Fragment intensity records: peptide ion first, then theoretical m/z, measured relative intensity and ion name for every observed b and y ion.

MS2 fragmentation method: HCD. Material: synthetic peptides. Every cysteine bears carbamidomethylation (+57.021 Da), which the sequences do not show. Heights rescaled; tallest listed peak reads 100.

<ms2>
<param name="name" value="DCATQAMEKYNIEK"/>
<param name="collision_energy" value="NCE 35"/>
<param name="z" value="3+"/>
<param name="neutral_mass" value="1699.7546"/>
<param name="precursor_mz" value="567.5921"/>
<mass_to_charge>147.113 276.065 276.155 503.282 563.284 627.313 666.346 677.837 713.356 794.441 923.483 1054.524 1125.561</mass_to_charge>
<relInt>100 22 11 6 11 6 17 22 17 11 11 11 17</relInt>
<annotation>"y1" "b2" "y2" "y4" "y9(2+)" "y10(2+)" "y5" "y11(2+)" "y12(2+)" "y6" "y7" "y8" "y9"</annotation>
</ms2>

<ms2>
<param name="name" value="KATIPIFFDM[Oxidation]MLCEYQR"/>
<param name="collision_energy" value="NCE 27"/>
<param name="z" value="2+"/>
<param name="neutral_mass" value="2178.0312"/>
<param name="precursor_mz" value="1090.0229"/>
<mass_to_charge>175.119 200.139 301.187 414.271 466.241 511.324 624.408 755.314 771.476 868.398 883.391 939.933 1025.975 1033.572 1146.474 1261.501 1408.569 1555.638 1765.775</mass_to_charge>
<relInt>5 6 4 100 10 5 19 13 13 10 60 11 4 18 15 8 9 5 43</relInt>
<annotation>"y1" "b2" "b3" "b4" "y3" "b5" "b6" "y5" "b7" "y6" "y13(2+)" "y14(2+)" "y16(2+)" "b9" "y8" "y9" "y10" "y11" "y13"</annotation>
</ms2>

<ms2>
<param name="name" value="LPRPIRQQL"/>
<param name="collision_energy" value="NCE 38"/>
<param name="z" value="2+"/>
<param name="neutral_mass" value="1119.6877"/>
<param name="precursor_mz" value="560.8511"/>
<mass_to_charge>132.102 211.144 367.245 377.732 431.275 455.783 464.298 495.304 504.309 544.320 577.382 754.457</mass_to_charge>
<relInt>2 2 21 3 6 4 2 5 100 3 4 47</relInt>
<annotation>"y1" "b2" "b3" "y6(2+)" "b7(2+)" "y7(2+)" "b4" "b8(2+)" "y8(2+)" "y4" "b5" "y6"</annotation>
</ms2>

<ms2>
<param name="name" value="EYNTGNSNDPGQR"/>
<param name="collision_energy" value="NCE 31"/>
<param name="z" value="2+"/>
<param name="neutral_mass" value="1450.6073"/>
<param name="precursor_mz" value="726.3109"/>
<mass_to_charge>175.119 293.113 303.178 360.199 407.156 457.252 523.237 572.279 686.322 773.354 887.397 944.418 1045.466 1159.509</mass_to_charge>
<relInt>4 10 1 4 5 100 2 6 9 19 11 36 18 10</relInt>
<annotation>"y1" "b2" "y2" "y3" "b3" "y4" "y10(2+)" "y5" "y6" "y7" "y8" "y9" "y10" "y11"</annotation>
</ms2>

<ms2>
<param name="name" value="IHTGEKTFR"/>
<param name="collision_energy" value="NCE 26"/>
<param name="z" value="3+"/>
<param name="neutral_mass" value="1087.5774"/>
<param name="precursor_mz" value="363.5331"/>
<mass_to_charge>175.119 212.121 251.150 276.169 322.187 352.198 369.201 409.219 419.725 423.235 457.740 488.254 538.262 551.330 680.373 737.394 838.442</mass_to_charge>
<relInt>32 9 48 9 47 7 18 3 84 100 2 82 8 23 8 28 26</relInt>
<annotation>"y1" "y3(2+)" "b2" "y4(2+)" "y2" "b3" "y6(2+)" "b4" "y7(2+)" "y3" "b8(2+)" "y8(2+)" "b5" "y4" "y5" "y6" "y7"</annotation>
</ms2>

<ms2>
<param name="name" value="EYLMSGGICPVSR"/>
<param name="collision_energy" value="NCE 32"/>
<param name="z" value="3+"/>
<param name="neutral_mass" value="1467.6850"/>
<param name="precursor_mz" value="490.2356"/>
<mass_to_charge>175.119 229.640 262.151 293.113 309.655 361.219 406.197 458.272 618.303 731.387 738.313 851.397</mass_to_charge>
<relInt>7 13 9 6 10 9 3 100 32 1 11 1</relInt>
<annotation>"y1" "y4(2+)" "y2" "b2" "y5(2+)" "y3" "b3" "y4" "y5" "y6" "b7" "b8"</annotation>
</ms2>

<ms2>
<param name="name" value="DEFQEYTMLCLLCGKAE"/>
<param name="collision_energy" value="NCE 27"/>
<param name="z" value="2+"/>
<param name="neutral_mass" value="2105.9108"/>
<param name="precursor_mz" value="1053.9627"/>
<mass_to_charge>148.060 245.077 392.145 404.214 564.245 649.246 677.329 790.413 950.443 1063.527 1194.568 1295.616 1458.679</mass_to_charge>
<relInt>33 47 32 70 100 50 57 31 70 66 37 53 31</relInt>
<annotation>"y1" "b2" "b3" "y4" "y5" "b5" "y6" "y7" "y8" "y9" "y10" "y11" "y12"</annotation>
</ms2>

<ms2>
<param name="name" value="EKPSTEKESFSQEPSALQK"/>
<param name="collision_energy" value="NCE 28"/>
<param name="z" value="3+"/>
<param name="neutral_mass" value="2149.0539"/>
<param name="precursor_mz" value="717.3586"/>
<mass_to_charge>147.113 258.145 275.171 322.192 388.255 543.277 546.325 643.377 672.320 689.828 739.878 754.349 772.420 854.923 898.439 900.479 929.457 938.452 946.965 987.511 1134.579 1221.611 1250.590 1350.654</mass_to_charge>
<relInt>4 4 4 4 3 2 1 26 4 2 2 3 6 2 6 4 4 9 100 7 2 4 6 4</relInt>
<annotation>"y1" "b2" "y2" "y6(2+)" "y3" "b5" "y5" "y6" "b6" "b12(2+)" "y13(2+)" "b13(2+)" "y7" "y15(2+)" "y16(2+)" "y8" "b8" "b17(2+)" "y17(2+)" "y9" "y10" "y11" "b11" "y12"</annotation>
</ms2>